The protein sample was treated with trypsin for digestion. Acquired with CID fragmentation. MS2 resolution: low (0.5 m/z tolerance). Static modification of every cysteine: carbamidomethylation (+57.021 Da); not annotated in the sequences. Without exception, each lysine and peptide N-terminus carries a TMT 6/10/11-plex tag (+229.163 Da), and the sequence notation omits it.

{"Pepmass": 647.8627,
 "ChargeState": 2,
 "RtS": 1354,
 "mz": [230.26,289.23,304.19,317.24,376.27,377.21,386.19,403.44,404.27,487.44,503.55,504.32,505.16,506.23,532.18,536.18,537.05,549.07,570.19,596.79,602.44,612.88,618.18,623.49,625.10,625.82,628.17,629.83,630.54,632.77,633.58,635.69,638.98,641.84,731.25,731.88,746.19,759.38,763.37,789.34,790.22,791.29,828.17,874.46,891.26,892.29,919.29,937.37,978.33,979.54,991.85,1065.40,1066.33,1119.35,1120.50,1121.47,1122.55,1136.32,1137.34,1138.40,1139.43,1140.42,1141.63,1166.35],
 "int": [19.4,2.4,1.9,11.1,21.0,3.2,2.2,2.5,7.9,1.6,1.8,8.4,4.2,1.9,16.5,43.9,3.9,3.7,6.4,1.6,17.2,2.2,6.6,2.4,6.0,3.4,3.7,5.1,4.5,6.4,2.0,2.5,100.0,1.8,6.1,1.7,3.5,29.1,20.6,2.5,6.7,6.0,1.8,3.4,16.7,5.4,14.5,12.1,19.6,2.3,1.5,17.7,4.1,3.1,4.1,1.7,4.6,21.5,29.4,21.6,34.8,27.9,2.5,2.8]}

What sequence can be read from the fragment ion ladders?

With a charge of 2+, the precursor at m/z 647.8627 amounts to 1293.711 Da as a neutral molecule.

The y series is read from the C-terminus and starts from water plus a proton (19.018):
y1 376.27: +357.25 = K(+229.16)
y2 536.18: +159.91 = C(+57.02)
y4 763.37: +227.19 = a gap (could be A + R, or L/I + N, or Q + V, in either order)
y5 891.26: +127.89 = Q
y6 978.33: +87.07 = S
Beyond the last y ion, up to the whole peptide (MH+): 316.39 = S with the terminal +229.16

b ions in order from the N-terminus, measured from a proton (1.007):
b1 317.24: +316.23 = S with the terminal +229.16
b2 404.27: +87.03 = S
b3 532.18: +127.91 = Q
b5 759.38: +227.20 = a gap (could be A + R, or L/I + N, or Q + V, in either order)
b6 919.29: +159.91 = C(+57.02)
Last b ion to MH+ minus water: 357.42 = K(+229.16)

That gives SSQ{227.20}CK; these steps do not settle the rest.

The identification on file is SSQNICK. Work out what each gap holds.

227.20 = NI (calculated 227.127)
Peptide mass: 1293.712 Da (calculated).

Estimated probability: 90%
Fragment ions:
ion	m/z
precursor-H2O++	638.98
y2+	536.18
b5+	759.38
y1+	376.27
y4+	763.37
y6+	978.33
y5+	891.26
b3+	532.18
b6+	919.29
b1+	317.24
a3+	504.32
b2+	404.27
y5+ 13C	892.29
y2+ 13C	537.05
b4-H2O+	628.17
y5-NH3+	874.46
y1+ 13C	377.21
a1+	289.23
b2-H2O+	386.19